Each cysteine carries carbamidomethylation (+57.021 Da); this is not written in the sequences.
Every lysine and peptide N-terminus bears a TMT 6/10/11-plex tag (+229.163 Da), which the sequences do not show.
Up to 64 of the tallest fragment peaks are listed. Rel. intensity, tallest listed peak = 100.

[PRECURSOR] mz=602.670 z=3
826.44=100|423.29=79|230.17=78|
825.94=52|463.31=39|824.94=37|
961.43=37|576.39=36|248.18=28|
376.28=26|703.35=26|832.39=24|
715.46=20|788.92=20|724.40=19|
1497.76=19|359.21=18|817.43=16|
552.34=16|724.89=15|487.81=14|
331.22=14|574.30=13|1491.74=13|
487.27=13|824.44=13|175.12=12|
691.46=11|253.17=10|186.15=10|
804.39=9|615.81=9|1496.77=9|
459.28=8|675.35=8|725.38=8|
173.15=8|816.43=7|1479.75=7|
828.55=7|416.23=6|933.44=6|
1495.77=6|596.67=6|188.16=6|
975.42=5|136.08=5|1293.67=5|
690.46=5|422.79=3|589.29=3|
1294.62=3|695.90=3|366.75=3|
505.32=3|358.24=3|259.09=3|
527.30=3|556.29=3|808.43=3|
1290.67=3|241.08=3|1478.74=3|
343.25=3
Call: EGASEEEIRLSK
How sure: 0.99
Matched intensity: 55% | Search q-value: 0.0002 | Species: Homo sapiens | Order taken from the database: none
Ions assigned: y5++ (423.29); cleaved tag (230.17); y2 (463.31); b7 (961.43); y3 (576.39); y1 (376.28); b5 (703.35); b6 (832.39); y4-NH3 (715.46); y11++ (724.40); b1 (359.21); y7++ (552.34); y6++ (487.81); a1 (331.22); b4 (574.30); b3 (487.27); a6 (804.39); b9++ (615.81); a3 (459.28); a5 (675.35); y5-NH3 (828.55); b2 (416.23); a7 (933.44); precursor-H2O+++ (596.67); y10++ (695.90); y4++ (366.75); y4-NH3++ (358.24); int(EE) (259.09); b4-H2O (556.29); int(EE-H2O) (241.08)

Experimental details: Sample source (organism): Homo sapiens. Experimental condition: material: lung tissue; clinical group: never-smoker lung adenocarcinoma without EGFR or ALK alteration; extract: tryptic peptides, high-pH reversed-phase fraction, global proteome; fraction: 19. Cleaved with trypsin. The instrument was Q Exactive, and the fragmentation method was HCD.